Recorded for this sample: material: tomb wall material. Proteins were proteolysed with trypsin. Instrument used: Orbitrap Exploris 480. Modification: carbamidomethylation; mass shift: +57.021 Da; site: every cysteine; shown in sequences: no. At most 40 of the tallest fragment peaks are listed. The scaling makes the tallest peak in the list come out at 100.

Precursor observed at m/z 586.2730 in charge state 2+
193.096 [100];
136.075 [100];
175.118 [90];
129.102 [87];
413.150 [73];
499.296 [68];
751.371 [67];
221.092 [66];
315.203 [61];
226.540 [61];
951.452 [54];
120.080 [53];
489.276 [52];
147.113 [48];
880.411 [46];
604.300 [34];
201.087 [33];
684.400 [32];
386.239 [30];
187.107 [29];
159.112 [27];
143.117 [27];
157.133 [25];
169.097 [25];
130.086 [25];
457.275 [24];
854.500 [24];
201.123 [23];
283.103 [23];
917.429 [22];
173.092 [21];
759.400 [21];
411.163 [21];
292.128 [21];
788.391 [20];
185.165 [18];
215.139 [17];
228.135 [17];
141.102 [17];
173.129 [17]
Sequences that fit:
- GYAEFDSGVAR, probability 99%
PTMs: none | Theoretical neutral mass: 1170.5306 Da | Intensity explained: 47% | Bonds covered: 6 of 10 | Measured neutral mass: 1170.531 Da | Residues the ladder does not order: G1-Y2, S7-A10
Peak assignments:
193.096 [100] <a2>;
136.075 [100] <imm. Y>;
175.118 [90] <y1>;
129.102 [87] <unassigned>;
413.150 [73] <unassigned>;
499.296 [68] <unassigned>;
751.371 [67] <y7>;
221.092 [66] <b2>;
315.203 [61] <unassigned>;
226.540 [61] <unassigned>;
951.452 [54] <y9>;
120.080 [53] <imm. F>;
489.276 [52] <y5>;
147.113 [48] <unassigned>;
880.411 [46] <y8>;
604.300 [34] <y6>;
201.087 [33] <internal-AE>;
684.400 [32] <unassigned>;
386.239 [30] <unassigned>;
187.107 [29] <unassigned>;
159.112 [27] <unassigned>;
143.117 [27] <unassigned>;
157.133 [25] <unassigned>;
169.097 [25] <unassigned>;
130.086 [25] <unassigned>;
457.275 [24] <unassigned>;
854.500 [24] <unassigned>;
201.123 [23] <unassigned>;
283.103 [23] <unassigned>;
917.429 [22] <unassigned>;
173.092 [21] <internal-AE-CO>;
759.400 [21] <unassigned>;
411.163 [21] <unassigned>;
292.128 [21] <b3>;
788.391 [20] <unassigned>;
185.165 [18] <unassigned>;
215.139 [17] <unassigned>;
228.135 [17] <internal-GVA>;
141.102 [17] <unassigned>;
173.129 [17] <unassigned>